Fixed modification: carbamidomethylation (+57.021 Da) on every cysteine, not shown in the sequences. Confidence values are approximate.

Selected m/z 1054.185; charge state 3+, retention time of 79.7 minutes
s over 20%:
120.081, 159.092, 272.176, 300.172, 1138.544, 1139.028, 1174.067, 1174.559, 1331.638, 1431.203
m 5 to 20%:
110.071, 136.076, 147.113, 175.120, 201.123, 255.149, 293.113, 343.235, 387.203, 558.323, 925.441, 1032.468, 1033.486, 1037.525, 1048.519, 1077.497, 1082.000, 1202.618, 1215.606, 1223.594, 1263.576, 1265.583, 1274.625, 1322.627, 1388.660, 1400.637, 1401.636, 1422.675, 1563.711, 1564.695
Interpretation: WISLNTVALVTDNAVYHWSMEGDSQPVK, very high, 99%
Molecular formula: C142H214N36O44S
Monoisotopic mass: 3159.5335 Da
Bonds covered: 14 of 27
Fragment annotation: {"272.176": "a2", "1174.559": "y21++ M+1", "1174.067": "y21++", "1431.203": "y26++", "300.172": "b2", "159.092": "imm. W", "1138.544": "y20++", "1223.594": "y22++", "387.203": "b3", "1082.000": "y19++", "558.323": "y5", "343.235": "y3", "1563.711": "y13", "136.076": "imm. Y", "1322.627": "y24-NH3++", "147.113": "y1", "1048.519": "precursor-NH3+++", "1422.675": "y26-NH3++", "201.123": "internal IS", "1401.636": "y12 M+1", "1263.576": "y11", "1077.497": "y10", "1032.468": "y18++", "1400.637": "y12", "110.071": "imm. H"}

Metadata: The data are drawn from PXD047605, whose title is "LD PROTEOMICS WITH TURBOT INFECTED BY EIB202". Source species: Scophthalmus maximus. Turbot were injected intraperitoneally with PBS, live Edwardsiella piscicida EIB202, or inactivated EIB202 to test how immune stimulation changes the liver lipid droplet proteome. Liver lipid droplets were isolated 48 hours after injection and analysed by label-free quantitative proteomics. Recorded for this sample: material: liver lipid droplets; time: 48 hours post-injection; treatment: PBS injection (control). The digestion used trypsin. The spectra come from Q Exactive HF, and fragmentation was by HCD.